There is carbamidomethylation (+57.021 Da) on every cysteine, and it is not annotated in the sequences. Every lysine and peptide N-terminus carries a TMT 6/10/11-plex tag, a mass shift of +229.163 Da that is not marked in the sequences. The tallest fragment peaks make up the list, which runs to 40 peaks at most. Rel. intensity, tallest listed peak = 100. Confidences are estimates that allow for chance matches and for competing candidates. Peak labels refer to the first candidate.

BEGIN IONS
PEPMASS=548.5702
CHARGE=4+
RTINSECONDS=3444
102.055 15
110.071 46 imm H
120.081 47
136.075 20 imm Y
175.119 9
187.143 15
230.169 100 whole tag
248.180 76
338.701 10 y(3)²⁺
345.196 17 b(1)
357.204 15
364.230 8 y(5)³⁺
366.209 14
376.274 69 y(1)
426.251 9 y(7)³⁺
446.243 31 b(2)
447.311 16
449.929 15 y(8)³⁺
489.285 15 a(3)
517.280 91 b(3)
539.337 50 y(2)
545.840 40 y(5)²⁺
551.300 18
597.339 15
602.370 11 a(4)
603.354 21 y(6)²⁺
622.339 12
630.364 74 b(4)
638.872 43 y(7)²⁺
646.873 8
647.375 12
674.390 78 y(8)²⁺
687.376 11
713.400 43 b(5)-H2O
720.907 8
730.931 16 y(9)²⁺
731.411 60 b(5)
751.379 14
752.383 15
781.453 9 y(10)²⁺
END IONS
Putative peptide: DTALTIAADKGHYK [99%]
Chemical formula: C90[13C]12H166N21[15N]3O28 | Bonds covered: 12 of 13 | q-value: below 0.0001 | Observed mass: 2190.252 Da | Residues the ladder does not order: K10-G11

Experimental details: The sample comes from Mus musculus. Conditions of this sample: material: CD4+ T cell blasts; extract: streptavidin affinity purification; mixed: p110δ-AviTag vs control pull-down, unstimulated vs TCR-stimulated. The peptides come from proteins digested with trypsin. Fragment spectra were generated by HCD and measured on Q Exactive Plus.